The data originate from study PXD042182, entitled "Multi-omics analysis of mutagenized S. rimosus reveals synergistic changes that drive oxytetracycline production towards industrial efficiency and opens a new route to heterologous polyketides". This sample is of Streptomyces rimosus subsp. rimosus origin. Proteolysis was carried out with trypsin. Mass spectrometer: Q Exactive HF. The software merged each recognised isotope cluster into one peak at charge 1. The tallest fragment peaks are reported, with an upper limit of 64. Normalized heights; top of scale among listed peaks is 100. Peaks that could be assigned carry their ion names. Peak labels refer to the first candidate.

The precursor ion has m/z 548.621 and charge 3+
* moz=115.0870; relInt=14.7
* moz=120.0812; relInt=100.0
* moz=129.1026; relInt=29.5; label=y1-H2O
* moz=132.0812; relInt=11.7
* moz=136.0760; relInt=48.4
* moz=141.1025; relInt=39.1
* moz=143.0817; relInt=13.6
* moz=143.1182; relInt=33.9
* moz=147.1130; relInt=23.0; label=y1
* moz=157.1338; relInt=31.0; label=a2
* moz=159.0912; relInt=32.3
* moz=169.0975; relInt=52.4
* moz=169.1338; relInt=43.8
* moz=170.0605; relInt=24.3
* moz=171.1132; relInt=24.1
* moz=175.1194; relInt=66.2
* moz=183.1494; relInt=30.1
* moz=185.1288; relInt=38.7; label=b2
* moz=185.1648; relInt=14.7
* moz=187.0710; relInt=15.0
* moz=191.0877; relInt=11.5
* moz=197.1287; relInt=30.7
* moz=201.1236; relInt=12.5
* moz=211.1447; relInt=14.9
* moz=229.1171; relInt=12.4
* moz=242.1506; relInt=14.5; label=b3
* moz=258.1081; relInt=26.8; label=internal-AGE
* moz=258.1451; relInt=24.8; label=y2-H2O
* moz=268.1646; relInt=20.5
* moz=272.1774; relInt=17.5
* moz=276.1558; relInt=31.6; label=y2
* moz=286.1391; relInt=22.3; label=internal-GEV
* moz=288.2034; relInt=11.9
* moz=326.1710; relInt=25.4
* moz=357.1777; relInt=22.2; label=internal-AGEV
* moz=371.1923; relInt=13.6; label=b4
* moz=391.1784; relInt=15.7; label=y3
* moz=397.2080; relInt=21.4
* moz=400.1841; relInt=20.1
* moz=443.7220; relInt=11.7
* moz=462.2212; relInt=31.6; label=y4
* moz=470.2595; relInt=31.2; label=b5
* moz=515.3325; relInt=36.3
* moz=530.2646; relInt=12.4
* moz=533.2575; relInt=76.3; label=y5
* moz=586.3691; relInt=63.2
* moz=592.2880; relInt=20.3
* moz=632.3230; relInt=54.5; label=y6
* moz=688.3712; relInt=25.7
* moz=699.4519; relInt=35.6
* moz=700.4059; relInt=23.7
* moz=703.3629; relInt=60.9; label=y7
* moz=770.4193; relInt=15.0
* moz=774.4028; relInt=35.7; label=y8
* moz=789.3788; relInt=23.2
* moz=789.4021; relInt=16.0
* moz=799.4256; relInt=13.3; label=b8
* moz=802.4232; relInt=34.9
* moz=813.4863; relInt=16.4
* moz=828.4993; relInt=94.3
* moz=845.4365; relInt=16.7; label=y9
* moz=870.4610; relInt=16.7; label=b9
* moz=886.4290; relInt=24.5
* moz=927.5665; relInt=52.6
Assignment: IAGEVLSEAAAVAADEK (firm, 99%)
Molecular formula: C70H118N18O27
Share of listed intensity explained: 33%
Backbone bonds with an ion: 13 of 16
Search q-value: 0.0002
Source protein: HIT-like protein (SRIMR7_27430, A0ABY3ZBR8)
Residues: 65-81
Observed mass: 1642.841 Da